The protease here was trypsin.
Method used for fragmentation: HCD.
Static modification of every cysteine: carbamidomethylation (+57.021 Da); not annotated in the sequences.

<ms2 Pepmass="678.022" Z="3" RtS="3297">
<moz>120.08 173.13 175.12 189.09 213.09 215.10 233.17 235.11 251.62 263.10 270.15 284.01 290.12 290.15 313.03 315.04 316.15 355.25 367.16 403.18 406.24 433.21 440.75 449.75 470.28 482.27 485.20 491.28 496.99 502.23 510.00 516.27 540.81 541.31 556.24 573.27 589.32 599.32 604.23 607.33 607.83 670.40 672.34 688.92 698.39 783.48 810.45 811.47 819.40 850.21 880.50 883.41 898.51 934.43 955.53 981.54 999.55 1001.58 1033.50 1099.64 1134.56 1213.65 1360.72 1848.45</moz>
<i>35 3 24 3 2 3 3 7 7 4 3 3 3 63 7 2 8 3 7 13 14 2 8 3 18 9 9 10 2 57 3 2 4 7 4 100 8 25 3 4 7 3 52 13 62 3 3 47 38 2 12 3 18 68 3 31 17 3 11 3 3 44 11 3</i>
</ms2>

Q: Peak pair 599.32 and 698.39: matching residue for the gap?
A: Observed difference: 99.07. Matching residue: valine (V). Residue mass: 99.07.

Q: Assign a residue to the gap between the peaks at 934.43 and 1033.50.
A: The spacing comes out at 99.07. That corresponds to valine (V), residue mass 99.07.

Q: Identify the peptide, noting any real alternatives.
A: RVVN(deam)EVLSTVDFVAPDDR
Posterior probability: 0.99
Other candidates: none

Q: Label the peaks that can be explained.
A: 120.08 (immonium F), 175.12 (y1), 189.09 (ST internal), 213.09 (PD internal), 215.10 (VN(deam) internal), 235.11 (DF-CO internal), 251.62 (y4++), 263.10 (DF internal), 290.15 (y2), 316.15 (TVD internal), 355.25 (b3), 403.18 (STVD internal), 406.24 (b7++), 433.21 (DFVA internal), 440.75 (b8-H2O++), 449.75 (b8++), 470.28 (b4), 485.20 (y4-NH3), 491.28 (b9-H2O++), 502.23 (y4), 540.81 (b10-H2O++), 556.24 (y5-NH3), 573.27 (y5), 599.32 (b5), 607.33 (b11++), 672.34 (y6), 698.39 (b6), 783.48 (a7), 811.47 (b7), 819.40 (y7), 880.50 (b8-H2O), 898.51 (b8), 934.43 (y8), 981.54 (b9-H2O), 999.55 (b9), 1033.50 (y9), 1134.56 (y10), 1213.65 (b11), 1360.72 (b12)

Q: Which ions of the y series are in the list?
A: y1, y2, y4, y5, y6, y7, y8, y9 and y10.